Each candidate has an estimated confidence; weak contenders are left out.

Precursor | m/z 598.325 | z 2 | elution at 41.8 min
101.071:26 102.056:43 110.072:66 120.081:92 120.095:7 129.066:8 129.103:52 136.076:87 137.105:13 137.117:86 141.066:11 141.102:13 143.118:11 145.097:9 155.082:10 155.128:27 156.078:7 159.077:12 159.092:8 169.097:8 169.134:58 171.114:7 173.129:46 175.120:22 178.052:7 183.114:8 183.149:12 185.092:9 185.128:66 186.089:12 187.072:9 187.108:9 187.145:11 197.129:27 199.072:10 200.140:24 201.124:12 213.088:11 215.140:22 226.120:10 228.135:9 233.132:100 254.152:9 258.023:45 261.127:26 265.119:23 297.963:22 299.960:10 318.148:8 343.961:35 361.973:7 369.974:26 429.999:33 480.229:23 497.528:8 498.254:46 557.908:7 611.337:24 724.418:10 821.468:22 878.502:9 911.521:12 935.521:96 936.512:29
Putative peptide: M(ox)IGGPILPSER(+10)
P(correct): 99%
Other possibilities: none
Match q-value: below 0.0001 | Protein match: Alpha-aminoadipic semialdehyde dehydrogenase (ALDH7A1, P49419) | Measured neutral mass: 1194.635 Da | Stretches of unproven order: M1-I2, P8-E10
Assignments:
102.056: imm. E
185.128: y1
197.129: b2-CH4SO
228.135: int. IGG
233.132: a2
254.152: b3-CH4SO
261.127: b2
318.148: b3
498.254: y4
611.337: y5
724.418: y6
821.468: y7
878.502: y8
935.521: y9

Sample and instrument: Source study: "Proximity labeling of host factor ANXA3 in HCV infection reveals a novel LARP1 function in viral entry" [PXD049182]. Proteolysis was carried out with trypsin. For these measurements the instrument was Q Exactive and fragmentation was done by HCD.